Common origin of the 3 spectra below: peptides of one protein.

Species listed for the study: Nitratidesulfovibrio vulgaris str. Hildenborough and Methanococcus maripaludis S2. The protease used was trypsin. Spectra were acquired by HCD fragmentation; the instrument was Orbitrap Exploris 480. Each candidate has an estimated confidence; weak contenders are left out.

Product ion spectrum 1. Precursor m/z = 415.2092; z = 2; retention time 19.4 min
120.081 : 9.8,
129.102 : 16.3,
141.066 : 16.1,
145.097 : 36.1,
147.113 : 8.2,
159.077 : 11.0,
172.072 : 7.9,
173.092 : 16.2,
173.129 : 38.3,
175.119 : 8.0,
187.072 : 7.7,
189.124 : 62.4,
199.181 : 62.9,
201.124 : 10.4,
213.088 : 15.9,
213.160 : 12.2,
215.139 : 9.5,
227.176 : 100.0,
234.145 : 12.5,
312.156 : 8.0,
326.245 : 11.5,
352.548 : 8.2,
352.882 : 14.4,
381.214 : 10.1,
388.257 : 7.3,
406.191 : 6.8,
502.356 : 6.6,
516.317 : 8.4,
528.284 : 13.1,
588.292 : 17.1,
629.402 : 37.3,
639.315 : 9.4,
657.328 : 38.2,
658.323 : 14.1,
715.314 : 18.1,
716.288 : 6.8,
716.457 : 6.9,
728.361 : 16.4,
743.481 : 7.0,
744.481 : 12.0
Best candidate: TAEFFSK
Probability correct: 99%
Peak labels:
ion	m/z
y5	657.328
a2	145.097
y6	728.361
y1-H2O	129.102
b2	173.092
y4	528.284
y2	234.145
y3	381.214
immonium F	120.081
y5-H2O	639.315
y1	147.113

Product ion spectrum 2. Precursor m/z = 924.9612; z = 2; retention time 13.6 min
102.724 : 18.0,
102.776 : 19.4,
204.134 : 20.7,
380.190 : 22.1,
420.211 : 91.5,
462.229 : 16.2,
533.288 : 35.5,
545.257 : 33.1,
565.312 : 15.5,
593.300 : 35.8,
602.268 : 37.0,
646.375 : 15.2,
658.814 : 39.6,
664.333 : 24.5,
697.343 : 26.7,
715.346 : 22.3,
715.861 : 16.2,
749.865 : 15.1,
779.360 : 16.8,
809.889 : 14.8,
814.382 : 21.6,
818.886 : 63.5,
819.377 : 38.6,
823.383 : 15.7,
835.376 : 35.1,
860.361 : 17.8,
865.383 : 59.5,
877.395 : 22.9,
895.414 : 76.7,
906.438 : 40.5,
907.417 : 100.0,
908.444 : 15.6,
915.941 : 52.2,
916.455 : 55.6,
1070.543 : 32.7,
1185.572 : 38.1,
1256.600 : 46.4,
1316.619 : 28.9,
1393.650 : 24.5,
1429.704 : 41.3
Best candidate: LVNEHADGTHELISEGK
Probability correct: 99%
Peak labels:
ion	m/z
y4	420.211
y15++	818.886
parent-NH3++	916.455
parent-H2O++	915.941
y12	1256.600
b13	1429.704
b12++	658.814
b8-NH3	819.377
y11	1185.572
b11++	602.268
b5	593.300
y5	533.288
y10	1070.543
b12	1316.619
y13++	697.343
b6	664.333
y13	1393.650
b13++	715.346
int HEL	380.190
b15-H2O++	814.382
y2	204.134
b7	779.360
b15++	823.383
y6	646.375
b14-H2O++	749.865
y15-H2O++	809.889

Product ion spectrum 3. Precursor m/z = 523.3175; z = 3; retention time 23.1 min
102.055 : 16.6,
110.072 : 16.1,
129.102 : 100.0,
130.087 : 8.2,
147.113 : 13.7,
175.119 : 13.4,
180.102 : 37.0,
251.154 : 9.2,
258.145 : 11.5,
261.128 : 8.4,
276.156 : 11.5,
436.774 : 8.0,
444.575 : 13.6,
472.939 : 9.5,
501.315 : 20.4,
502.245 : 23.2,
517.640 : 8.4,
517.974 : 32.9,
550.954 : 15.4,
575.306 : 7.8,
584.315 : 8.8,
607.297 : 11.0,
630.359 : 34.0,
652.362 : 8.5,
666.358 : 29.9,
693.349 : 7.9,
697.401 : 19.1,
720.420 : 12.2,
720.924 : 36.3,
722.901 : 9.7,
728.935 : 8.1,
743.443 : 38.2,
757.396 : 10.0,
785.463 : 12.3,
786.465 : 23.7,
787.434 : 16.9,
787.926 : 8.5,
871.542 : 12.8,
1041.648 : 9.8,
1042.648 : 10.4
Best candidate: KGQNVGIKLENLVR
Probability correct: 99%
Peak labels:
ion	m/z
y6	743.443
y5	630.359
y4	501.315
b7	697.401
immonium E	102.055
y1	175.119
y7	871.542
y13++	720.420
y9 isotope	1042.648
y9	1041.648
b6	584.315
parent-NH3+++	517.640

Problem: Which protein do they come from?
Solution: Peptidase U32 (MMP0659, Q6LZG9, Methanococcus maripaludis).

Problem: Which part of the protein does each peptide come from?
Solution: TAEFFSK (122-128), LVNEHADGTHELISEGK (202-218), KGQNVGIKLENLVR (379-392).

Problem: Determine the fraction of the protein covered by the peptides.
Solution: 38 of the 403 residues, or 9%.